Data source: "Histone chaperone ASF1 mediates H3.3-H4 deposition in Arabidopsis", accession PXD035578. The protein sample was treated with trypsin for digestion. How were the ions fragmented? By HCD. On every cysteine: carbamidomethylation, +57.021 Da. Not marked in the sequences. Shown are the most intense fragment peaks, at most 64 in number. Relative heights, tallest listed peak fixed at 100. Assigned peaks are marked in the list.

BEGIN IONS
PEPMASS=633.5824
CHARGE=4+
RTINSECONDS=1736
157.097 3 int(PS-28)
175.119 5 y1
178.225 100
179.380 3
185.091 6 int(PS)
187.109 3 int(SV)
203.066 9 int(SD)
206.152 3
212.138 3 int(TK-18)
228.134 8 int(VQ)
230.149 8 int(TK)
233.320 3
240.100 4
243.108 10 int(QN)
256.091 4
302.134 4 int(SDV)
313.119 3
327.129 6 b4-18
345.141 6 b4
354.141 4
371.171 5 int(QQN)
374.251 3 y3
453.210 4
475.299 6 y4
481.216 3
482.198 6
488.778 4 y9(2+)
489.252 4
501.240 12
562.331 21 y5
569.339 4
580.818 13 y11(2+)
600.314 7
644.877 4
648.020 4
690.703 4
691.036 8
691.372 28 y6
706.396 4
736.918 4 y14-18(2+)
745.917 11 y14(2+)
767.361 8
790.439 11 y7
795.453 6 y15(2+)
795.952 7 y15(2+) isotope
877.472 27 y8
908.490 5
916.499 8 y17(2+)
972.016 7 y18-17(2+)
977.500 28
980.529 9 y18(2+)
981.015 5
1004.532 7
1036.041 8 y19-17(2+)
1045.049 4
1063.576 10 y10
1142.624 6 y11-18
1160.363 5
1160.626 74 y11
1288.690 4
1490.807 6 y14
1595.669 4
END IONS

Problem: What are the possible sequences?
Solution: AASDVQQNQVTTKPSVSVESTAKR (near certain)

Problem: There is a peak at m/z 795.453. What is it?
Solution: The annotation at m/z 795.453 is y15(2+), which stands for the last 15 residues (VTTKPSVSVESTAKR), charge 2+.

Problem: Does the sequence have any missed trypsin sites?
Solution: Uncut after K23; total 1.